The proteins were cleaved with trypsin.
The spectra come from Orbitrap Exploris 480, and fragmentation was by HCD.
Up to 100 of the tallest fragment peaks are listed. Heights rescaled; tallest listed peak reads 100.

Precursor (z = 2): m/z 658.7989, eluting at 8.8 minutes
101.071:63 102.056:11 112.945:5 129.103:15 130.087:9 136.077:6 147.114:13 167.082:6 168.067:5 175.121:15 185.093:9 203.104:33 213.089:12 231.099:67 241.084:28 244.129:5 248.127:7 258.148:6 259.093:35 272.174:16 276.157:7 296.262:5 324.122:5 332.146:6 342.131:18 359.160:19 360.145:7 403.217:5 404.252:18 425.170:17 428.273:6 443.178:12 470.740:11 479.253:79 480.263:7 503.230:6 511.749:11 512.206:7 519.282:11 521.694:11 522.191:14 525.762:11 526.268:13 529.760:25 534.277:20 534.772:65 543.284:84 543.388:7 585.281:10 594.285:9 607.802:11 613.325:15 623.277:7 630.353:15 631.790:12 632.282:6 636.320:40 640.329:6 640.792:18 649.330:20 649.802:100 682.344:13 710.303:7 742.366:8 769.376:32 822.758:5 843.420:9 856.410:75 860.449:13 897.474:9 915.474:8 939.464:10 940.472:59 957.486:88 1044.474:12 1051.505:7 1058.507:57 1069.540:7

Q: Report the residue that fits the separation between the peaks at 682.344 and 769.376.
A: The two peaks differ by 87.032; this matches serine (S), residue mass 87.032.

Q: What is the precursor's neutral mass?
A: Take the m/z, subtract 1.00728, multiply what remains by 2, and you get 1315.583 Da.

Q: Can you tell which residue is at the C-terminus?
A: Lysine (K).

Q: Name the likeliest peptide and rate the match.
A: EETTSSYDKEK (confidence 99%)

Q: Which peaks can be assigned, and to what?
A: {"a1": 102.056, "y1-H2O": 129.103, "y1-NH3": 130.087, "imm. Y": 136.077, "y1": 147.114, "a2": 231.099, "b2-H2O": 241.084, "y2-H2O": 258.148, "b2": 259.093, "y2": 276.157, "a3": 332.146, "b3-H2O": 342.131, "b3": 360.145, "y3": 404.252, "b4-H2O": 443.178, "y4": 519.282, "y9²⁺": 529.760, "y10²⁺": 594.285, "precursor-H2O²⁺": 649.802, "y5": 682.344, "y6": 769.376, "y7": 856.410, "y9": 1058.507}